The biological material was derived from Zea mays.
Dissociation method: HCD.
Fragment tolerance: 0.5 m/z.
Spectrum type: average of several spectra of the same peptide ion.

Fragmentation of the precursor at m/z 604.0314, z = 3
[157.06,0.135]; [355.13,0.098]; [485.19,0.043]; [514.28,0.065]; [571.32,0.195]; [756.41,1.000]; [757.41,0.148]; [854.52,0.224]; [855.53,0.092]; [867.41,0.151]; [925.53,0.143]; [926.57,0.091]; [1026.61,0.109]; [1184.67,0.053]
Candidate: VAIASALSATAVPSLVLAR
P(correct): 90%
Theoretical neutral mass: 1809.0724 Da
Fragment matches:
756.41: a9
854.52: y8
571.32: y5
867.41: b10-H2O
925.53: y9
157.06: y1-H2O
1026.61: y10
355.13: b4
855.53: y8 13C
926.57: y9 13C
514.28: y10++
1184.67: y12
485.19: a6